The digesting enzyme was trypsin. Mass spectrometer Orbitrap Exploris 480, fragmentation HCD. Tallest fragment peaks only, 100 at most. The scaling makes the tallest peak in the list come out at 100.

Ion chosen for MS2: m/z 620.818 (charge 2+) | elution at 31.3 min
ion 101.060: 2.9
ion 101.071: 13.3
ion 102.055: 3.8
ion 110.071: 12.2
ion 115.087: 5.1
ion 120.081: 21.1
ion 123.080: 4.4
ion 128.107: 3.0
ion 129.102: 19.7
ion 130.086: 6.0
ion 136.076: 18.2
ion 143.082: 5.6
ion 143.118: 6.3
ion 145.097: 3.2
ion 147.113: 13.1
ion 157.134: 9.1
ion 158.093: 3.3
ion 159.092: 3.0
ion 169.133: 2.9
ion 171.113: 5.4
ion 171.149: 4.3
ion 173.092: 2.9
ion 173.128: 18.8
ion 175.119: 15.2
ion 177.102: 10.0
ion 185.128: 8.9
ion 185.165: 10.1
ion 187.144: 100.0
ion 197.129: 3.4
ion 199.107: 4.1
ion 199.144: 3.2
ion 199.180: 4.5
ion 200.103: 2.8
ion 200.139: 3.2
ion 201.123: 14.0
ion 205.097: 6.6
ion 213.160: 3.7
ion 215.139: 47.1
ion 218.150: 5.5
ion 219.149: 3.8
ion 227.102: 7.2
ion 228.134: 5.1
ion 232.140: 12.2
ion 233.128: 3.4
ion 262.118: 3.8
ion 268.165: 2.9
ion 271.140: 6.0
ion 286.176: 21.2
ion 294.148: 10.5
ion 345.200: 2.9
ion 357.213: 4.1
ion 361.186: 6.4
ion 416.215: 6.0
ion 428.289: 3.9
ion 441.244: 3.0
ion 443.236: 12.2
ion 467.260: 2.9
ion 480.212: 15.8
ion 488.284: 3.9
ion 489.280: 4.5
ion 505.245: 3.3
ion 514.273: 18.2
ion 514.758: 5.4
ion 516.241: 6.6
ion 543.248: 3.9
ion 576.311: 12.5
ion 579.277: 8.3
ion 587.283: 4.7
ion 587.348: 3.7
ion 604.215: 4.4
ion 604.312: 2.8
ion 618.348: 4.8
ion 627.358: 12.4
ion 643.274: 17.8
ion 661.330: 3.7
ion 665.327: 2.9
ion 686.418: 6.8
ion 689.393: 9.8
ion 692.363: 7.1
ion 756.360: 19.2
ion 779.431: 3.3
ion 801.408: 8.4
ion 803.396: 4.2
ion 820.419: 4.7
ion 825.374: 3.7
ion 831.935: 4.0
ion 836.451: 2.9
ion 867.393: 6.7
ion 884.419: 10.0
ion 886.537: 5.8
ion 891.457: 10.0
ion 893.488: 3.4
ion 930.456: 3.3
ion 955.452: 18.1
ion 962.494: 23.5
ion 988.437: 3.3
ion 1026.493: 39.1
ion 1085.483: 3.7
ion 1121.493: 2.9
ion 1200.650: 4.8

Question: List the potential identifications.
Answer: TLAAQLYGEM(ox)K
P(correct): 99%
Runners-up: n/a

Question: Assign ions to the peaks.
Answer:
ion	m/z
Q immonium	101.07
E immonium	102.06
internal AA-CO	115.09
y1-H2O	129.10
y1-NH3	130.09
Y immonium	136.08
internal AA	143.08
y1	147.11
internal LA-CO	157.13
internal LA	185.13
a2	187.14
b2-H2O	197.13
internal AQ	200.10
b2	215.14
b3-H2O	268.17
internal AAQ	271.14
b3	286.18
y2	294.15
b4	357.21
y4-CH4SO	416.22
b5-H2O	467.26
y4	480.21
y5-CH4SO	579.28
y5	643.27
y6-CH4SO	692.36
y6	756.36
b8-NH3	801.41
y7-CH4SO	820.42
y7-NH3	867.39
y7	884.42
y8-CH4SO	891.46
b9-NH3	930.46
y8	955.45
y9-CH4SO	962.49
y9	1026.49

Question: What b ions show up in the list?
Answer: b2, b3 and b4.

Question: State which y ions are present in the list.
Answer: y1, y2, y4, y5, y6, y7, y8 and y9.

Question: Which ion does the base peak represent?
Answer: mz=187.144; ion=a2; description=the first 2 residues (TL), charge 1+, minus CO

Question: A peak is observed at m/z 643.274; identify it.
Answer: m/z 643.274 is identified as y5, representing the last 5 residues (YGEMK), charge 1+.